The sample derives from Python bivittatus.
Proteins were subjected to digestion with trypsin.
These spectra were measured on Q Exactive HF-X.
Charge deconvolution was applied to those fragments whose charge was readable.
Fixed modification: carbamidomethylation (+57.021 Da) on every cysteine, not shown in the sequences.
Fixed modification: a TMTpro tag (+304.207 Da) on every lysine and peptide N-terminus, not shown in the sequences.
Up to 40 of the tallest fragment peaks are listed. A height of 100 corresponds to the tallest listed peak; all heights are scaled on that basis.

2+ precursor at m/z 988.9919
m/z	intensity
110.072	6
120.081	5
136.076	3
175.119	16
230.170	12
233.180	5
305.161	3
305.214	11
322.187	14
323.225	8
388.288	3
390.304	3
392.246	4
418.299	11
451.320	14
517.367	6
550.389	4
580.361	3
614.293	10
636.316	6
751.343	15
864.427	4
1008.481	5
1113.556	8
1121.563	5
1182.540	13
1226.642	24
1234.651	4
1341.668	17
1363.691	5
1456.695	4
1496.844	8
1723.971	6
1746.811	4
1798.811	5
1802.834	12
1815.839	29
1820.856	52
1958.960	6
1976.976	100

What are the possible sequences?
SEDDIGSLIEYEFR
Confidence: 99%
Lower-ranked matches: none

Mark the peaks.
* 120.081 = Imm-F
* 136.076 = Imm-Y
* 175.119 = y1
* 305.161 = y2-NH3
* 305.214 = tag ion
* 322.187 = y2
* 392.246 = b1
* 614.293 = y4
* 636.316 = b3
* 751.343 = b4
* 864.427 = b5
* 1008.481 = b7
* 1113.556 = y9
* 1121.563 = b8
* 1226.642 = y10
* 1234.651 = b9
* 1341.668 = y11
* 1363.691 = b10
* 1456.695 = y12
* 1976.976 = parent

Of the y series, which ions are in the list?
y1, y2, y4, y9, y10, y11 and y12.

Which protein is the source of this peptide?
Integrin alpha-6 isoform X2 (ITGA6, A0A9F2QZ15), residues 819 to 832.

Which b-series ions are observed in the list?
b1, b3, b4, b5, b7, b8, b9 and b10.

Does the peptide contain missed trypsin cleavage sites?
There are none.